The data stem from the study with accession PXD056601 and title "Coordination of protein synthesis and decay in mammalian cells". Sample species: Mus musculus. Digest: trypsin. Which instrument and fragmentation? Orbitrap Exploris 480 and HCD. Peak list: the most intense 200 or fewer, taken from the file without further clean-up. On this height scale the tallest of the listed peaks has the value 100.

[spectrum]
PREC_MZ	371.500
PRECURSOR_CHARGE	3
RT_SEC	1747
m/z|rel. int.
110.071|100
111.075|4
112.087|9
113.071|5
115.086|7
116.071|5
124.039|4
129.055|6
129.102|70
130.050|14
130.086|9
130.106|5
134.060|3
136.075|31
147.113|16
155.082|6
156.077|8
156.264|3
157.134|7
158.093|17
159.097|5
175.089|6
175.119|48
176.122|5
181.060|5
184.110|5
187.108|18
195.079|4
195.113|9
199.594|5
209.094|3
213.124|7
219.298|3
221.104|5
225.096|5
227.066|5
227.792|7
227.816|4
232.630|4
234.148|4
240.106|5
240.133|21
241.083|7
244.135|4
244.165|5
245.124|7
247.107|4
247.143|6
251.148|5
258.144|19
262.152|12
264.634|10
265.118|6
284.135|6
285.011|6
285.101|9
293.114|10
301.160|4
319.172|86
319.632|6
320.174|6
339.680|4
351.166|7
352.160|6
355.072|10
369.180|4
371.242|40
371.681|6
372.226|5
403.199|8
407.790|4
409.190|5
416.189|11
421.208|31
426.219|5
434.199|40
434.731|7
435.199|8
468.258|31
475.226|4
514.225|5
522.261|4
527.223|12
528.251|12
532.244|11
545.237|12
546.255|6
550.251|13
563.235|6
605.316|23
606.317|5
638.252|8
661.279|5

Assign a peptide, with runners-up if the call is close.
KEYEEDGSR
Confidence: 99%
Competing matches: n/a

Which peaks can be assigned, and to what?
imm. R-17 at 112.087; imm. Y at 136.075; y1-17 at 158.093; y1-17 M+1 at 159.097; y1 at 175.119; y1 M+1 at 176.122; b2-18 at 240.133; y2-17 at 245.124; b2 at 258.144; y2 at 262.152; y3-18 at 301.160; y3 at 319.172; y3 M+1 at 320.174; b3-18 at 403.199; y4-18 at 416.189; b3 at 421.208; y4 at 434.199; y4 M+1 at 435.199; b4-18 at 532.244; b4 at 550.251; b5-18 at 661.279

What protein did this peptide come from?
Beta-centractin (Actr1b, Q8R5C5), residues 361 to 369.

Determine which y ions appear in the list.
y1, y2, y3 and y4.

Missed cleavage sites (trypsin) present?
Yes: after K1 (1 in all).

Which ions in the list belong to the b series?
b2, b3 and b4.